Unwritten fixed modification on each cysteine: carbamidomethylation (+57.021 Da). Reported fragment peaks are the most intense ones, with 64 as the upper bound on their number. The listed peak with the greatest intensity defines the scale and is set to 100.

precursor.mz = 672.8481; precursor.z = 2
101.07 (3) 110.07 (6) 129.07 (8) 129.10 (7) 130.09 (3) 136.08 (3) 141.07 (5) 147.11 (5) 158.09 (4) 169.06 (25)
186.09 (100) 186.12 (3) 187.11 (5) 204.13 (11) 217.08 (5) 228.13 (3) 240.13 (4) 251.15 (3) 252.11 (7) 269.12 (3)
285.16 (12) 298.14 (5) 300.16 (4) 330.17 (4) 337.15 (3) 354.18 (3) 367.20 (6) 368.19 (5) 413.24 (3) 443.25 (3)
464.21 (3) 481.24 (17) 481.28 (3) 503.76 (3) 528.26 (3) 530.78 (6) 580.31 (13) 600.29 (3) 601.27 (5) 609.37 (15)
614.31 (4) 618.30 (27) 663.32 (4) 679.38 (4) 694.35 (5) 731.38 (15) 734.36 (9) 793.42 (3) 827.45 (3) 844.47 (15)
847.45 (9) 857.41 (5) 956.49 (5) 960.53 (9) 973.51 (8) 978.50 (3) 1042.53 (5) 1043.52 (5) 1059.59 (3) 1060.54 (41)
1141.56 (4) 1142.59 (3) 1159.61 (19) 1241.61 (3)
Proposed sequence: GQVSELLHNYGK
Confidence: secure, 99%
Close rivals: none
Modified residues: none
Theoretical neutral mass: 1343.6834 Da
Mass error: -1.3 ppm
Explained intensity: 79%
Backbone bonds with an ion: 10 of 11
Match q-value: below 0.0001
Observed mass: 1343.682 Da
Order not fixed by the main ion series: G1-Q2
Assignments: 186.09 b2, 1060.54 y9, 618.30 y5, 169.06 b2-NH3, 1159.61 y10, 481.24 y4, 731.38 y6, 844.47 y7, 580.31 y10 2+, 285.16 b3, 204.13 y2, 973.51 y8, 252.11 int(HN), 129.10 y1-H2O, 110.07 H immonium, 530.78 y9 2+, 367.20 y3, 1043.52 y9-NH3, 217.08 int(SE), 1042.53 y9-H2O, 187.11 y2-NH3, 147.11 y1, 956.49 y8-NH3, 601.27 y5-NH3, 330.17 int(SEL), 614.31 b6, 158.09 a2, 1141.56 b10, 251.15 int(LH), 1142.59 y10-NH3, 528.26 int(LHNY), 978.50 b9, 130.09 y1-NH3, 354.18 b4-H2O, 464.21 y4-NH3, 443.25 int(SELL), 186.12 y2-H2O, 101.07 Q immonium, 228.13 int(QV), 136.08 Y immonium, 827.45 y7-NH3
Another precursor seems to contribute: GGATVILAMGDGRK, charge 2, m/z 673.37; its peaks: 663.32 y6, 734.36 y7, 847.45 y8, 960.53 y9, 1059.59 y10

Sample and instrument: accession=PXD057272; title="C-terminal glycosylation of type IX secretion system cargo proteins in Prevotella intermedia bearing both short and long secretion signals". Sample source (organism): Prevotella intermedia ATCC 25611 = DSM 20706. Experimental condition: strain: ATCC 25611; medium: brain-heart infusion and tryptic soy broth with hemin, vitamin K and cysteine; time: 24 h growth. Enzyme: trypsin. The experiment used Orbitrap Fusion Lumos as its mass spectrometer.